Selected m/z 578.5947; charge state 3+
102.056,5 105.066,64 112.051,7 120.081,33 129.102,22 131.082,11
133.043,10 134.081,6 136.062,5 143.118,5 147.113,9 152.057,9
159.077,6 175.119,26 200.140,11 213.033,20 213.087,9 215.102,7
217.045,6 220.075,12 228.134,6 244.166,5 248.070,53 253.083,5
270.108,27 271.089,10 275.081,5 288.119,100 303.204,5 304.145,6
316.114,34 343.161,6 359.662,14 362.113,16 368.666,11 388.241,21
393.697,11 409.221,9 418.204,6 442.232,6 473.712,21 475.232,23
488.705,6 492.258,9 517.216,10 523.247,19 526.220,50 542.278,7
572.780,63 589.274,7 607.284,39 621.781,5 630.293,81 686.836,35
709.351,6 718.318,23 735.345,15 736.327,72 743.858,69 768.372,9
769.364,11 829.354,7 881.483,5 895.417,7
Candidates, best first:
1) SC[Carbamidomethyl]NIDVVC[Carbamidomethyl]PEGDGRR - very high, 99%
Molecular formula: C67H112N24O26S2 | Calculated monoisotopic mass: 1732.7621 Da | Precursor error: +0.1 ppm | Bonds covered: 9 of 14 | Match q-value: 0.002 | Species: Achromobacter lyticus
Annotation:
- 102.056: Imm-E
- 133.043: Imm-C(cam)
- 175.119: y1+
- 220.075: a2+
- 248.070: b2+
- 343.161: int NID
- 362.113: b3+
- 388.241: y3+
- 393.697: y7++
- 442.232: int NIDV
- 473.712: y8++
- 523.247: y9++
- 542.278: y5-H2O+
- 572.780: y10++
- 621.781: y11-NH3++
- 630.293: y11++
- 686.836: y12++
- 735.345: y13-NH3++
- 743.858: y13++
- 768.372: y7-H2O+
- 769.364: y7-NH3+

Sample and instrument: Source organism: Homo sapiens. Experimental condition: material: CD4+ T helper cells (TH0 culture); treatment: UV crosslinking; extract: oligo-dT RNA interactome capture eluate, RNase treated. The proteins were cleaved with trypsin. The spectra come from Q Exactive HF, and fragmentation was by HCD.